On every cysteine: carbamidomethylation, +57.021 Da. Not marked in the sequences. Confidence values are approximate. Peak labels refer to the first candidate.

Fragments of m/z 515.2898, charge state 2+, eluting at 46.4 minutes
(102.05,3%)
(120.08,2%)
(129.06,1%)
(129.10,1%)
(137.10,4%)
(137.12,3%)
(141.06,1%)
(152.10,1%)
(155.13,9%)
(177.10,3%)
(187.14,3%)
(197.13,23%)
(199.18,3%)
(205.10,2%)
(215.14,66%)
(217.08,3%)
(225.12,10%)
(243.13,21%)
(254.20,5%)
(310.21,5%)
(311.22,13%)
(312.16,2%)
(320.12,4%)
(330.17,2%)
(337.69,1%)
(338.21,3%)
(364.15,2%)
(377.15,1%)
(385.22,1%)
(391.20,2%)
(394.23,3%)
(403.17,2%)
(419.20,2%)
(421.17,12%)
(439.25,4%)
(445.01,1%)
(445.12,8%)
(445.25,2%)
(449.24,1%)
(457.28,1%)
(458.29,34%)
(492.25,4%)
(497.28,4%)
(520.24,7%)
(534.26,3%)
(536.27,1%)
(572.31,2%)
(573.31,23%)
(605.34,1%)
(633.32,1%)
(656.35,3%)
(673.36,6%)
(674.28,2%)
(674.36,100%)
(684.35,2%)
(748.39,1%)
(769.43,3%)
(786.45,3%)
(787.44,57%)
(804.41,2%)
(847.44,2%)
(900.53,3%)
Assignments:
y1+: 155.13
y2+: 254.20
y3+: 311.22
y4+: 458.29
y5+: 573.31
y6+: 674.36
y6++: 337.69
y7+: 787.44
y7++: 394.23
y8+: 900.53
b2+: 243.13
y1-H2O+: 137.12
y6-H2O+: 656.35
y7-H2O+: 769.43
y7-H2O++: 385.22
b2-H2O+: 225.12
b3-H2O+: 338.21
b4-H2O+: 439.25
a1+: 102.05
a2+: 215.14
int FG-CO: 177.10
int FG: 205.10
int TD: 217.08
int ITD-H2O: 312.16
int DFG: 320.12
int ITD: 330.17
int TDF: 364.15
int DFGV: 419.20
int TDFG: 421.17
imm(F): 120.08
Candidate: ELITDFGVK[+8.0142] 99%
PTMs: a heavy SILAC label on K9 | Chemical formula: C41[13C]6H76N8[15N]2O15 | Monoisotopic mass: 1028.5634 Da | Error: +1.6 ppm | Backbone bonds with an ion: 8 of 8 | Source protein: Purine nucleoside phosphorylase DeoD-type (deoD, P0ABP9) | Location: 76-84 | Organism: Escherichia coli | Order not fixed by the main ion series: none

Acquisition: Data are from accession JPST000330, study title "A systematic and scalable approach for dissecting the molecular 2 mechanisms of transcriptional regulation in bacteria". The sample is from Escherichia coli. Proteins were subjected to digestion with trypsin. The instrument in this experiment was LTQ Orbitrap Elite; ions were fragmented by HCD.